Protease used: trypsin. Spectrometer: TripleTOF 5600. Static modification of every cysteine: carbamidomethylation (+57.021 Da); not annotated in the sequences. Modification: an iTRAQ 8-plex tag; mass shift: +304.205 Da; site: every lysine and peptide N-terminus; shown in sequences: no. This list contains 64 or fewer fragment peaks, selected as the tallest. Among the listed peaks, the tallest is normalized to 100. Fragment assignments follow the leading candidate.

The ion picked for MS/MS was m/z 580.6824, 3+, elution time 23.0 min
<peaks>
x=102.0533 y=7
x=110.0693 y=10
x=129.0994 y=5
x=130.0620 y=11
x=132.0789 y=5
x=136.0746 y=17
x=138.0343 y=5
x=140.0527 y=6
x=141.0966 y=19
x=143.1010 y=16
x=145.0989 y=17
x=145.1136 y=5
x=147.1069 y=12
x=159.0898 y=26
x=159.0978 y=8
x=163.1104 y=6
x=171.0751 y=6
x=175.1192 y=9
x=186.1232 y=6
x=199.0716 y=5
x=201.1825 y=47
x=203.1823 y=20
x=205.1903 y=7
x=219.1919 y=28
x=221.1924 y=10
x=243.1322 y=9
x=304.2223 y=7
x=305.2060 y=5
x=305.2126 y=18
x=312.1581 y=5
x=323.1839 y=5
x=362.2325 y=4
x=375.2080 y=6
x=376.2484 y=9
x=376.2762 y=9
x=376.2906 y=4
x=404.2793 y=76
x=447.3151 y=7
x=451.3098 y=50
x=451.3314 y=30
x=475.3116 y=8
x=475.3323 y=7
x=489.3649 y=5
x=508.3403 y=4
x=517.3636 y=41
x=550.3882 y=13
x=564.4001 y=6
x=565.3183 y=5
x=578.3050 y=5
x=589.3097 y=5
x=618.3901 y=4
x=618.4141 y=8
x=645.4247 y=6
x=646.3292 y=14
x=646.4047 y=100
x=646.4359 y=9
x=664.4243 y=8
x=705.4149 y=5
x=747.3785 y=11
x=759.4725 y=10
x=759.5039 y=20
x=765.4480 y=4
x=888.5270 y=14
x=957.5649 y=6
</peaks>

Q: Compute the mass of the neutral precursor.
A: Computed: 1739.025 Da. Method: (m/z − 1.00728) × 3.

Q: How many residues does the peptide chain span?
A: The peptide is 10 residues long.

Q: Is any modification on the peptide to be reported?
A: No, nothing to report.

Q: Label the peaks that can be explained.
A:
y1 +K	451.3098
y2 +V	550.3882
y3 +N	664.4243
b1 +V	404.2793
b2 +L	517.3636
b3 +E	646.4047
b4 +L	759.5039
b5 +E	888.5270
b6-18	957.5649
a1	376.2906
a2	489.3649
a3	618.4141
E immonium	102.0533
tag ion	305.2126

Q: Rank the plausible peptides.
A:
1. VLELESTNVK: confident

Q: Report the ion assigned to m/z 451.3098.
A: The annotation at m/z 451.3098 is y1, which stands for the last residue (K), charge 1+.

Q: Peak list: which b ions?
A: b1, b2, b3, b4 and b5.

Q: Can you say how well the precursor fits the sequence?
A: Expected m/z 580.6836; deviation -2.1 ppm.